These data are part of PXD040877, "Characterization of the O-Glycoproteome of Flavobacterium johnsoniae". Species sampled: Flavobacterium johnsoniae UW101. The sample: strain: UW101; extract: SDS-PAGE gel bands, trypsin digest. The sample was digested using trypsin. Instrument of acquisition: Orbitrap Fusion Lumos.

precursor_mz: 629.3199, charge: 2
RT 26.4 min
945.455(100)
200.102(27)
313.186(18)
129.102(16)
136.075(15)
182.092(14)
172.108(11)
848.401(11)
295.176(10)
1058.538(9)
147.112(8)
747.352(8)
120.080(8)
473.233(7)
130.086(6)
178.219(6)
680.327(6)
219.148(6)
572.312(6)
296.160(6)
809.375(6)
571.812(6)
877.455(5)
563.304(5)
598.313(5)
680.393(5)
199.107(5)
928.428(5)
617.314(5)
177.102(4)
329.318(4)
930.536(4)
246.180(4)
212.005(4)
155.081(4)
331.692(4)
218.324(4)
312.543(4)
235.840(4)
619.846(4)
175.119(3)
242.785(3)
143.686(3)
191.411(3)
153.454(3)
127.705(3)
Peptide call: QAIPTMAQNQR (firm)
Modified residues: none | Molecular formula: C51H88N18O17S | Calculated monoisotopic mass: 1256.6296 Da | Explained intensity: 58% | Bonds covered: 5 of 10 | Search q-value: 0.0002 | Precursor neutral mass: 1256.625 Da | Residues whose order the peaks leave open: Q1-A2, M6-Q10
Interpreted peaks:
172.108 a2
175.119 y1
182.092 b2-H2O
199.107 internal PT
200.102 b2
295.176 b3-H2O
296.160 b3-NH3
313.186 b3
473.233 y8(2+)
747.352 y6
848.401 y7
928.428 y8-NH3
945.455 y8
1058.538 y9